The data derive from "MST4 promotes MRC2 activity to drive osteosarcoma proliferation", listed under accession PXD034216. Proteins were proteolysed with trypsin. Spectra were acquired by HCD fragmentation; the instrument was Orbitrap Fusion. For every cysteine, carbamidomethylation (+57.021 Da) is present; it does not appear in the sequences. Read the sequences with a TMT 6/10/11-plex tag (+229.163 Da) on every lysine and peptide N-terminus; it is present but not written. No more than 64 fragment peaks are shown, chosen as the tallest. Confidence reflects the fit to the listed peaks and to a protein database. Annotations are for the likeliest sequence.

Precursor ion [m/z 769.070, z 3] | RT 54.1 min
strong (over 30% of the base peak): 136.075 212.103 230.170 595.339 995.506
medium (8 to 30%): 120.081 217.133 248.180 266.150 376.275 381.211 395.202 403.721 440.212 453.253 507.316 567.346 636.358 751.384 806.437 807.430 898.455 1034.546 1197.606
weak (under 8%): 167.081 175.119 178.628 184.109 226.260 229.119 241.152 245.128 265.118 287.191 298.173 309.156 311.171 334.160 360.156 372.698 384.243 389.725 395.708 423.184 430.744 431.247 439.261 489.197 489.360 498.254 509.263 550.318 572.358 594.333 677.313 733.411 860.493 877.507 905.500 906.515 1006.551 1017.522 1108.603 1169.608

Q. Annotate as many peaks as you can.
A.
imm(F) 120.08
imm(Y) 136.08
int. PN-CO 184.11
int. PN 212.10
int. PF-CO 217.13
int. VE 229.12
cleaved tag 230.17
int. PF 245.13
b1 287.19
int. PPN 309.16
int. PNV 311.17
int. PFD 360.16
y1 376.28
b2 384.24
int. PNVE 440.21
int. PFDE 489.20
y6^2 498.25
y2 507.32
a4 567.35
b4 595.34
y3 636.36
y4 751.38
b6 806.44
a7 877.51
y5 898.46
b7 905.50
y6 995.51
a8 1006.55
b8-NH3 1017.52
b8 1034.55
a9 1169.61
b9 1197.61

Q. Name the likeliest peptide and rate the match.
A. GPPNPNVEYIPFDEMK (very strong, 99%)

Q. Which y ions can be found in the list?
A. y1, y2, y3, y4, y5 and y6.